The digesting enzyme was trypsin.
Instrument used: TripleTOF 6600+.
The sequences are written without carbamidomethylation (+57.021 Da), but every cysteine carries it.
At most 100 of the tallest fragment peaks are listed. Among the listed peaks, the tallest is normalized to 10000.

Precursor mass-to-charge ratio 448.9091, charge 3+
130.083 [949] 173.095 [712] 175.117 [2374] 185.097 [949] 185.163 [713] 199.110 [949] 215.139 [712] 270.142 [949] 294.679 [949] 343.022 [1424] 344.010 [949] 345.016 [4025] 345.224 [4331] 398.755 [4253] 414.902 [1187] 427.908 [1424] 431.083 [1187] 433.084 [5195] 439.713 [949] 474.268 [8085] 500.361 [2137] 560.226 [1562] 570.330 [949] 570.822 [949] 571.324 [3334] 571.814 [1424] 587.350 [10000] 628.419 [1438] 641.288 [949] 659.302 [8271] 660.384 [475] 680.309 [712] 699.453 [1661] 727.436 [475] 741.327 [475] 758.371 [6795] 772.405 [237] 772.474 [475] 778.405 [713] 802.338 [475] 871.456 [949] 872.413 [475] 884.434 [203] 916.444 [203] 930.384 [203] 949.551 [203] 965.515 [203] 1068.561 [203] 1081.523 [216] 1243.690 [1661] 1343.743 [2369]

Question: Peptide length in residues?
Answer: It has 12 residues.

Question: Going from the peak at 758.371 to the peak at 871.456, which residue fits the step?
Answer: They sit 113.085 apart, and that matches leucine or isoleucine (L/I) (residue mass 113.084).

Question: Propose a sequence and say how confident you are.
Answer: DSNKDVVIEGLR 99%

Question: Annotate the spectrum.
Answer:
587.350 y5
659.302 b6
474.268 y4
758.371 b7
345.224 y3
175.117 y1
560.226 b5
570.330 y5-NH3
641.288 b6-H2O
871.456 b8
741.327 b7-NH3

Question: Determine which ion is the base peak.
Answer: What appears at m/z 587.350 is y5, namely the last 5 residues (IEGLR), charge 1+.

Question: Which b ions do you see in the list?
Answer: b5, b6, b7 and b8.

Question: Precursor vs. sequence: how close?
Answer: The error is +0.7 ppm, given a calculated m/z of 448.9088.